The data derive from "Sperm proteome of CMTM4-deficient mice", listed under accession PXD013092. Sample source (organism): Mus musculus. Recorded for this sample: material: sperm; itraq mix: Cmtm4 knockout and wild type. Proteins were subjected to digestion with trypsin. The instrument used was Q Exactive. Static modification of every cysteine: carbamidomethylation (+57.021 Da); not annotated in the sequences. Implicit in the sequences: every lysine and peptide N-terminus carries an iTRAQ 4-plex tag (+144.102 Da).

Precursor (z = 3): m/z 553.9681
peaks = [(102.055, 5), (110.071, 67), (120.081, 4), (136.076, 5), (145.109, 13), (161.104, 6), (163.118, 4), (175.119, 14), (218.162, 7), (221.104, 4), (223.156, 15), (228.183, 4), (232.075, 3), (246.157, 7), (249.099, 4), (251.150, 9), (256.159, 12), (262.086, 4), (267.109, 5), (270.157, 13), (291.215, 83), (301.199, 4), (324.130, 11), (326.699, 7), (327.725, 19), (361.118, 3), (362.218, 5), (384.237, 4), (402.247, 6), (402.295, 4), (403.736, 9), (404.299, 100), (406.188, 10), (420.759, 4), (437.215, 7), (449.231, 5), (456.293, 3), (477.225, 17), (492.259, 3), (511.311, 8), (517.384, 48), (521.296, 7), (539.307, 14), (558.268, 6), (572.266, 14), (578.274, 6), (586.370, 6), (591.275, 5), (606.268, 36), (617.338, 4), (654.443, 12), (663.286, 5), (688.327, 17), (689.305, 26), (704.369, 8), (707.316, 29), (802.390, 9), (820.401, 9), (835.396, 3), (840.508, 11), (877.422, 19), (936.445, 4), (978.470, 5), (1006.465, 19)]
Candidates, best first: {"TCAETLGEHIIK": "confident, 99%"}
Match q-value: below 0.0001
Protein match: A-kinase anchor protein 3 (Akap3, O88987)
Location: 448-459
What each peak is: 102.06 immonium E | 110.07 immonium H | 145.11 whole tag | 218.16 a(1)+ | 223.16 internal HI-CO | 232.08 internal CA | 246.16 b(1)+ | 249.10 internal EH-H2O | 251.15 internal HI | 267.11 internal EH | 291.22 y(1)+ | 324.13 internal GEH | 327.73 y(4)++ | 361.12 internal CAE | 404.30 y(2)+ | 406.19 b(2)+ | 420.76 y(6)++ | 437.22 internal LGEH | 449.23 a(3)+ | 477.23 b(3)+ | 517.38 y(3)+ | 572.27 b(9)++ | 578.27 a(4)+ | 606.27 b(4)+ | 654.44 y(4)+ | 689.31 b(5)-H2O+ | 707.32 b(5)+ | 802.39 b(6)-H2O+ | 820.40 b(6)+ | 840.51 y(6)+ | 877.42 b(7)+ | 978.47 a(8)+ | 1006.47 b(8)+